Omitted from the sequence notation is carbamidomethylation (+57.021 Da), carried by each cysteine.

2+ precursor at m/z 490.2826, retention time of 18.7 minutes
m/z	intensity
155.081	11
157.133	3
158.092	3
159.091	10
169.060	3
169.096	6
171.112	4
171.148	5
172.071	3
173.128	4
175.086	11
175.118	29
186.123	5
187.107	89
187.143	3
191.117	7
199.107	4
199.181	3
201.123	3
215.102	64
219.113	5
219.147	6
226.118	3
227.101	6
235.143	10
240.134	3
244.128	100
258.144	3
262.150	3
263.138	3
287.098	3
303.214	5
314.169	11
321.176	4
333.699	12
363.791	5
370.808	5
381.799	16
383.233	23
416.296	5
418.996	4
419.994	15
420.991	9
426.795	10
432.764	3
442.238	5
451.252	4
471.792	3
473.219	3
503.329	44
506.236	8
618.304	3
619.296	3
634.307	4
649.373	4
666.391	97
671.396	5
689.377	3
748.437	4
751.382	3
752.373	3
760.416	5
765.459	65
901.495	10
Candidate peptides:
#1 DVVYSLKR - 99%
Molecular formula: C44H74N12O13
Error: +0.8 ppm
Share of listed intensity explained: 58%
Cleavages seen: 7 of 7
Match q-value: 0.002
Peptide ends: one end was not made by the enzyme
Order not fixed by the main ion series: none
Peak labels: y(1) at 175.118 | y(2) at 303.214 | y(3) at 416.296 | y(4) at 503.329 | y(5) at 666.391 | y(5)²⁺ at 333.699 | y(6) at 765.459 | y(6)²⁺ at 383.233 | y(7)²⁺ at 432.764 | b(2) at 215.102 | b(3) at 314.169 | y(1)-NH3 at 158.092 | y(6)-NH3 at 748.437 | a(2) at 187.107 | int(SL-CO) at 173.128 | int(SL) at 201.123 | int(VY-CO) at 235.143 | int(VY) at 263.138

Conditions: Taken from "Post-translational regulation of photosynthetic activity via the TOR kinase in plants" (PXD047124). Derived from Nicotiana benthamiana. Sample details: material: leaf; treatment: AZD-8055 (TOR inhibitor); dose: 10 µM. Proteins were proteolysed with trypsin. Instrument used: Q Exactive. Fragmentation used: HCD.